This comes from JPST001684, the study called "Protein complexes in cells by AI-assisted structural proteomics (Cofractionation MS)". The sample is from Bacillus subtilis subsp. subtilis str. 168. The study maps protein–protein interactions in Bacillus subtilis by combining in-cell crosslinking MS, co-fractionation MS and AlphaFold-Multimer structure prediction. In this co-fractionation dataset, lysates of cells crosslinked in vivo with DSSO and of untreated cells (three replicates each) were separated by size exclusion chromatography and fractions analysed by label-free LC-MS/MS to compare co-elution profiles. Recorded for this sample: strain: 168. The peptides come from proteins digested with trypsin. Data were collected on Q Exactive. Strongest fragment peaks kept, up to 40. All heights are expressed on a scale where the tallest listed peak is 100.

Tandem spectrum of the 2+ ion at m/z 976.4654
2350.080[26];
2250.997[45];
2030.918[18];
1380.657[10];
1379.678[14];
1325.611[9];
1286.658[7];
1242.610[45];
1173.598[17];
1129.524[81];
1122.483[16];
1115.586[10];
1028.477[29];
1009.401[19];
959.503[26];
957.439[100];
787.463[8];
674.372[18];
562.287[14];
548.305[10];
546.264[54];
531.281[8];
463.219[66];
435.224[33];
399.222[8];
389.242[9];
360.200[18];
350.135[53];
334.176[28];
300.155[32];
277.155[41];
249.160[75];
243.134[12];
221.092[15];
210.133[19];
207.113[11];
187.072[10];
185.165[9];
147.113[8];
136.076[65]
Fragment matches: 147.113 (y1); 389.242 (y3); 674.372 (y6); 787.463 (y7); 959.503 (y9); 1115.586 (y11); 1286.658 (y13); 207.113 (a2)
Putative IDs: {"SFNDTTGNGVGDLN[Deamidated]GIIEK": "fairly confident"}
PTMs: deamidation on N14 | Theoretical neutral mass: 1950.9171 Da | Precursor mass error: -0.4 ppm | Explained intensity: 9% | Backbone bonds with an ion: 7 of 18 | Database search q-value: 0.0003 | Protein: Trehalose-6-phosphate hydrolase (treA, P39795) | Taxon: Bacillus subtilis | Measured neutral mass: 1950.916 Da